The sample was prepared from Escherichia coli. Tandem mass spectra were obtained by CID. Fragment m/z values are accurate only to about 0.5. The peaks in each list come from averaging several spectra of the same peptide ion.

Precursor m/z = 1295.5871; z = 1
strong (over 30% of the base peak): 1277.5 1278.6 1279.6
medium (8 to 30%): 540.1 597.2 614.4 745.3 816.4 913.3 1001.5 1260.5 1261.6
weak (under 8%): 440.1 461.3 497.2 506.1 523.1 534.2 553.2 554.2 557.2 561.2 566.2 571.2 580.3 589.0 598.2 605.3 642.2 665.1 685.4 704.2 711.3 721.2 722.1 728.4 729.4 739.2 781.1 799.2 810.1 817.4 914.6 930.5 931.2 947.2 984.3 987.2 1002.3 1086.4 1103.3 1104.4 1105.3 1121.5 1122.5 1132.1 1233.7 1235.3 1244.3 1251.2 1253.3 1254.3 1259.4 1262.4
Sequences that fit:
1) YMANAMGPEGVR	0.99
Calculated monoisotopic mass: 1294.5798 Da
Bond coverage: 4 of 11
Protein: Enoyl-[acyl-carrier-protein] reductase [NADH] FabI (fabI, P0AEK4)
Location: 172-183
Species: Escherichia coli
Residues the ladder does not order: Y1-M2, A3-N4, G7-R12
Fragment assignments: 597.2 -> y6-17; 598.2 -> y6-17+i; 614.4 -> y6; 745.3 -> y7; 816.4 -> y8; 817.4 -> y8+i; 913.3 -> y9-17; 1001.5 -> y10; 1277.5 -> prec-18; 1278.6 -> prec-17